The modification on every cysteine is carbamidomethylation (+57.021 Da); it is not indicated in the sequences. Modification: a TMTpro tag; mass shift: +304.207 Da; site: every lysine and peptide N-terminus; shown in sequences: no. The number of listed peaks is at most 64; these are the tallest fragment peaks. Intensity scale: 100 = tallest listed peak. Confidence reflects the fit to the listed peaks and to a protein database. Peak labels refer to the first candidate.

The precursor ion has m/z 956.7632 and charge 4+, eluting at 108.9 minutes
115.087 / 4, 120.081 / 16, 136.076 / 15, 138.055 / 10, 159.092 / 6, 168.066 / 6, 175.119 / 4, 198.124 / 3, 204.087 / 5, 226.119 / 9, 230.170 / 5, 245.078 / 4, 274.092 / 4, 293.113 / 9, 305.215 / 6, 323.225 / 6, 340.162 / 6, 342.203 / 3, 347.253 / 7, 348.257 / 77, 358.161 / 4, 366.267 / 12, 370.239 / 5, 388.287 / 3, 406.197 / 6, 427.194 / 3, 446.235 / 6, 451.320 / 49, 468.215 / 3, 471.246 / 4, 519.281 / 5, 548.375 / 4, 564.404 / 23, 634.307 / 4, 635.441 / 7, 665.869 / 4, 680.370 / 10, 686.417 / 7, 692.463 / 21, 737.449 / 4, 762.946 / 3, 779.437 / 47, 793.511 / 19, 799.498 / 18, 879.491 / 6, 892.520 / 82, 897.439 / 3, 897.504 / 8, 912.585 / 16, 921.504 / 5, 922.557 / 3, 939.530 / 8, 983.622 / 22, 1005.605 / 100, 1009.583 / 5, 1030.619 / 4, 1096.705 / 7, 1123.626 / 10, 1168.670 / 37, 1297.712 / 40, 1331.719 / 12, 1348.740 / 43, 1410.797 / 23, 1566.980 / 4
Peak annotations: 451.32 -> y1+ | 564.40 -> y2+ | 635.44 -> y3+ | 692.46 -> y4+ | 793.51 -> y5+ | 922.56 -> y6+ | 1009.58 -> y7+ | 1123.63 -> y8+ | 1348.74 -> y10+ | 680.37 -> b3+ | 779.44 -> b4+ | 892.52 -> b5+ | 1005.61 -> b6+ | 1168.67 -> b7+ | 1297.71 -> b8+ | 1410.80 -> b9+ | 1331.72 -> y10-NH3+ | 665.87 -> y10-H2O++ | 198.12 -> internal-PQ-CO | 226.12 -> internal-PQ | 245.08 -> internal-DE | 293.11 -> internal-YE | 340.16 -> internal-PQN | 342.20 -> internal-LLD | 358.16 -> internal-LDE | 406.20 -> internal-IYE | 427.19 -> internal-PQNS | 471.25 -> internal-ELLD | 519.28 -> internal-LIYE | 120.08 -> imm F | 136.08 -> imm Y | 305.22 -> whole tag
Call: NNFVLIYELLDEILDFGYPQNSETGALK
Chance of being right: 99%
Mods: only the fixed ones
Formula: C164[13C]14H273N35[15N]4O53
Calculated monoisotopic mass: 3823.0217 Da
Cleavages seen: 16 of 27
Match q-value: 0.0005
From protein: AP-2 complex subunit mu (Ap2m1, P84092)
Residues: 103-130
Organism: Rattus norvegicus
Residues the ladder does not order: N1-F3, L10-Y18, P19-Q20

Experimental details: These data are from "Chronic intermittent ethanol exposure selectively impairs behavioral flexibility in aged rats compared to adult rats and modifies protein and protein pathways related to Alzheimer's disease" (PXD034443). The sample analysed here came from Rattus norvegicus. The sample: material: hippocampus; time: young adult (8 weeks old at start); tmt mix: ethanol gavage and water gavage rats; fraction: 14. Digested with trypsin. The instrument in this experiment was Q Exactive HF.